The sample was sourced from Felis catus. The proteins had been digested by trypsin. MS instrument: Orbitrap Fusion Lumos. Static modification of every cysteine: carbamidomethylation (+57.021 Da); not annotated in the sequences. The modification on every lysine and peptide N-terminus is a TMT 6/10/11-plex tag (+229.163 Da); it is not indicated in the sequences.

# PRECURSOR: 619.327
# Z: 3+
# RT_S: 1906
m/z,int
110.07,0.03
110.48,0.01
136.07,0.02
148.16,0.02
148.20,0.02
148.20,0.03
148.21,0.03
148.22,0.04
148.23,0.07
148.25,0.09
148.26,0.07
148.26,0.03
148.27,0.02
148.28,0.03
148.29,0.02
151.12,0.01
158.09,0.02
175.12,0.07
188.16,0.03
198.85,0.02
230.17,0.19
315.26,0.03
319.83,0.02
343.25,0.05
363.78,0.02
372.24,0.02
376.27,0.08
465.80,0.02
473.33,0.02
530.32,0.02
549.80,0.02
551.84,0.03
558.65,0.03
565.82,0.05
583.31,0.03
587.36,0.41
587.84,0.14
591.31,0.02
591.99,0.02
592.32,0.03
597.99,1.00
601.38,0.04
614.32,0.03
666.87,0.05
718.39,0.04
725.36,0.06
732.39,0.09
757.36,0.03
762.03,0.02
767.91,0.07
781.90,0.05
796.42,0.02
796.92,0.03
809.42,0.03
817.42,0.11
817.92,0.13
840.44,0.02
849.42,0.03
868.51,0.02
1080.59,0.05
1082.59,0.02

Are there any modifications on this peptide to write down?
Yes. Present: oxidation on M11.

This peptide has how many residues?
Its length is 12 residues.

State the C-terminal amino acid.
R (arginine).

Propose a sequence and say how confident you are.
LTEKEDTGMAM[Oxidation]R
Confidence: 0.85
Lower-ranked matches: LTEKEDTGM[Oxidation]AMR 0.10
These differ only in where the modification sits.

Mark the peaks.
y1 175.12
y11++ 757.36
b1 343.25
b4++ 465.80
b5++ 530.32
b6++ 587.84
b8++ 666.87
b9++ 732.39
b10++ 767.91
y1-NH3 158.09
y11-CH4SO++ 725.36
a1 315.26
precursor-CH4SO+++ 597.99
intact tag 230.17

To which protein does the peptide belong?
Protein-glutamine gamma-glutamyltransferase 2 (TGM2, A0ABI7XYT1), residues 554 to 565.

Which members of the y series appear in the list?
y1 and y11.